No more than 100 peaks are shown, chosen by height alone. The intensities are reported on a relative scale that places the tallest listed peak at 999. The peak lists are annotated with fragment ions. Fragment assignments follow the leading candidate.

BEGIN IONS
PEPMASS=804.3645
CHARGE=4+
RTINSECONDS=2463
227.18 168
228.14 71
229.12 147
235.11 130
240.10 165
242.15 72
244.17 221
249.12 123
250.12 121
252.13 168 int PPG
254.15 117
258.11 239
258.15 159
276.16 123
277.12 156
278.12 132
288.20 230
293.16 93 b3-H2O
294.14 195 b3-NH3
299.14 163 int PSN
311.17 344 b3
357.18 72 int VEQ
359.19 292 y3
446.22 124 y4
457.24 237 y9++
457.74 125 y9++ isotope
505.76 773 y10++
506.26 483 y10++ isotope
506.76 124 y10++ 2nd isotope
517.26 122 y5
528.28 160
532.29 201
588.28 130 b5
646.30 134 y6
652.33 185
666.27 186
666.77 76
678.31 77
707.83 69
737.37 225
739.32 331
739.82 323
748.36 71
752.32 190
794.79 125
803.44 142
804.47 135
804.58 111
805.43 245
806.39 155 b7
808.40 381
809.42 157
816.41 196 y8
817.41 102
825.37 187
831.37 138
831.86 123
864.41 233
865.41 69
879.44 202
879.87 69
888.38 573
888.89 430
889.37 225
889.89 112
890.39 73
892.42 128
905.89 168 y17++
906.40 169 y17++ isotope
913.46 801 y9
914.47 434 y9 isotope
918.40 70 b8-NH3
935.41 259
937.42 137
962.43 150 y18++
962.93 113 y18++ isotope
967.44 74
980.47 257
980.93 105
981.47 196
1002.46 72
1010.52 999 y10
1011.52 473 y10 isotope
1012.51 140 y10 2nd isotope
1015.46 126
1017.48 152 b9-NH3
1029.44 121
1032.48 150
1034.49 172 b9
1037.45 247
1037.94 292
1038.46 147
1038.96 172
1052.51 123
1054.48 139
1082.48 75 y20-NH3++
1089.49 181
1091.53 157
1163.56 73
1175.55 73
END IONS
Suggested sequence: NPVNYFAEVEQIAFDPSNMPPGIEASPDK with a calcium ion in place of two protons (+37.947 Da) (unlocalised)
Match probability: 90%
Next best: nothing close
Protein: Catalase (CAT, P04040)
Position in protein: 321-349
Species: Homo sapiens
Neutral mass: 3213.429 Da

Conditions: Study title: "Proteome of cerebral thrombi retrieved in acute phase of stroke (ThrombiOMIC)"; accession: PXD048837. The sample originates from Homo sapiens. Recorded for this sample: material: cerebral thrombus; clinical group: acute ischemic stroke with large vessel occlusion; treatment: mechanical thrombectomy; extract: gel portion 130-40 kDa, in-gel tryptic digest. Digestion: trypsin. Instrument used: Q Exactive. Fragmentation used: HCD.